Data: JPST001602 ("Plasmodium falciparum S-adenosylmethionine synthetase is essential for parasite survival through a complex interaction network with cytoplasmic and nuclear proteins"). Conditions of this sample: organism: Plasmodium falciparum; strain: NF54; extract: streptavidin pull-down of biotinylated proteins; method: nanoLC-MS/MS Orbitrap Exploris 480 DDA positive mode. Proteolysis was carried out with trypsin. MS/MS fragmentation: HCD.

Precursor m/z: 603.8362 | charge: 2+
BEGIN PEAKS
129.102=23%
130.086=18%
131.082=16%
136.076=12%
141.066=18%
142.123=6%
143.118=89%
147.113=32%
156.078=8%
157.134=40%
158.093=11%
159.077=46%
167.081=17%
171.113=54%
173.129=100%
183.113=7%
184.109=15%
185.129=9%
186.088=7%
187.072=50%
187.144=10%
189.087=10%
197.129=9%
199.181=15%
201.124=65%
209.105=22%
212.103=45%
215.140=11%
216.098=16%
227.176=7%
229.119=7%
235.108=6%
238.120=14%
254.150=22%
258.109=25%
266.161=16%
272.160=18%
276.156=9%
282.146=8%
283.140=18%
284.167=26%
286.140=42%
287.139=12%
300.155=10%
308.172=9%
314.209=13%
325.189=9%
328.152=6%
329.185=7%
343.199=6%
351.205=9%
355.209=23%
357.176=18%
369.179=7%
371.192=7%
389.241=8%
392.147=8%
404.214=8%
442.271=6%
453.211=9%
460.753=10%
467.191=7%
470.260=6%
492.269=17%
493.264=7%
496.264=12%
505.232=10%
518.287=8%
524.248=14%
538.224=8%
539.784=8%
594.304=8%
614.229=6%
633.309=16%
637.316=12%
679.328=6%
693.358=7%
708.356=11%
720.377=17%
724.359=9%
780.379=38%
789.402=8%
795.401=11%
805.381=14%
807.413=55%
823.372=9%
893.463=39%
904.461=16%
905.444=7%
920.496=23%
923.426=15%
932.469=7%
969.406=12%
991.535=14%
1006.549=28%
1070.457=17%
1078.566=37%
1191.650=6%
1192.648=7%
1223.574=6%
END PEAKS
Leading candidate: SIILFDEIEK
Match confidence: 0.99
Formula: C56H91N11O18 | Monoisotopic mass: 1205.6544 Da | Precursor mass error: +2.9 ppm | Cleavages seen: 8 of 9 | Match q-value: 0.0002 | Observed mass: 1205.658 Da
Fragment assignments: 147.113 is y(1), 276.156 is y(2), 389.241 is y(3), 518.287 is y(4), 633.309 is y(5), 780.379 is y(6), 893.463 is y(7), 1006.549 is y(8), 201.124 is b(2), 314.209 is b(3), 129.102 is y(1)-H2O, 130.086 is y(1)-NH3, 183.113 is b(2)-H2O, 173.129 is a(2), 392.147 is int FDE, 505.232 is int LFDE